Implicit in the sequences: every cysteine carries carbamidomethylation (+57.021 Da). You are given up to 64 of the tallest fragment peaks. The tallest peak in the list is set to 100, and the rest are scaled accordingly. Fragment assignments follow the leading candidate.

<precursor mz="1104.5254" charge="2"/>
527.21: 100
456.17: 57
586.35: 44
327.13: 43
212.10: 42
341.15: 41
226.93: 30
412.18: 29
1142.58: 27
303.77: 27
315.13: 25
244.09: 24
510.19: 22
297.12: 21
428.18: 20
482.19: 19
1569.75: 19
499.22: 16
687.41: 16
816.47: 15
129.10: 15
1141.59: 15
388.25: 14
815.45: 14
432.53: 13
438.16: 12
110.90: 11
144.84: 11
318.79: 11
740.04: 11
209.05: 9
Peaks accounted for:
388.25  y4
586.35  y6
687.41  y7
815.45  y8
1141.59  y11
327.13  b3
456.17  b4
527.21  b5
129.10  y1-H2O
438.16  b4-H2O
510.19  b5-NH3
428.18  a4
499.22  a5
212.10  int PN
244.09  int NE
297.12  int NEA-H2O
315.13  int NEA
341.15  int PNE
412.18  int PNEA
Sequences that fit:
1. DPNEAIPESNPNDQTPTAGLK	90%
PTMs: none | Mass error: +0.9 ppm | Matched intensity: 74% | Bonds covered: 8 of 20 | From protein: BcDNA.GH08860 (Tps1, Q9Y119) | Organism: Drosophila melanogaster

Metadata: The analysed material came from Drosophila melanogaster. The sample: extract: affinity pull-down. Proteolysis: trypsin. Precursors were fragmented using HCD; instrument: Q Exactive.